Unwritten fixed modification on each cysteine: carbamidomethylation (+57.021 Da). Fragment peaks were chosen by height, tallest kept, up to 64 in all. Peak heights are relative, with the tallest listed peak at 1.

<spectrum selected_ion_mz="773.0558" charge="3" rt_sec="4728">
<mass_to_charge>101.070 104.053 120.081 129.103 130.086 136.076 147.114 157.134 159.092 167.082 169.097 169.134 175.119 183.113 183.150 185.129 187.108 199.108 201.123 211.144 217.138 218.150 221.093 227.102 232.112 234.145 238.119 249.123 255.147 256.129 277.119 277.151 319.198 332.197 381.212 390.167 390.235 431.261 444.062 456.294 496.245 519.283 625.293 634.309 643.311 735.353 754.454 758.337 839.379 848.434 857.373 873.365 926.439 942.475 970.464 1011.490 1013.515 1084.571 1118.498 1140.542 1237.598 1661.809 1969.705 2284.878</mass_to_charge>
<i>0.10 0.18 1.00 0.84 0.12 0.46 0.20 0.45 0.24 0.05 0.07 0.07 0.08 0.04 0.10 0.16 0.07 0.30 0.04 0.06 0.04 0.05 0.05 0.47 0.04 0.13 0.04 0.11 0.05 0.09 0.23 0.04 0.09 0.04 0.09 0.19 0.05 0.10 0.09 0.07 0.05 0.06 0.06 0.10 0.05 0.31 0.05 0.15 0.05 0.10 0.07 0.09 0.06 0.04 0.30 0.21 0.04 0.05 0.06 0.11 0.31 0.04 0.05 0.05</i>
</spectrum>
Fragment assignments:
imm. M	104.053
imm. F	120.081
y1-H2O	129.103
y1-NH3	130.086
y1	147.114
a2	157.134
b2	185.129
y2	234.145
internal PSA-H2O	238.119
internal PSA	256.129
b3	332.197
y3	381.212
y4	496.245
y5-H2O	625.293
y5	643.311
y6	758.337
y7	873.365
Potential peptides:
  ALFEVGSKPSALMIDDFDFSK | strong, 90%
Mods: none; Formula: C106H161N23O33S; Calculated monoisotopic mass: 2316.1348 Da; Mass error: +4.7 ppm; Backbone bonds with an ion: 9 of 20; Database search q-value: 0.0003; Protein: KaiC-like domain-containing protein (HMPREF9195_00760, A0AA87NS20); Location: 121-141; Measured neutral mass: 2316.146 Da; Residues the ladder does not order: A1-L2, E4-I14

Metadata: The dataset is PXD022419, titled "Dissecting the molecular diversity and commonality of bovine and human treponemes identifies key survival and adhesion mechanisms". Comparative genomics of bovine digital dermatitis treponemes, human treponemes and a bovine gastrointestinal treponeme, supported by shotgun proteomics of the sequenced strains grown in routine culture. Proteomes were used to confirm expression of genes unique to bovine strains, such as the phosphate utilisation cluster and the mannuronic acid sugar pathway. Experimental condition: material: cell pellet. Protease for the digest: trypsin. Instrument for these spectra: Q Exactive.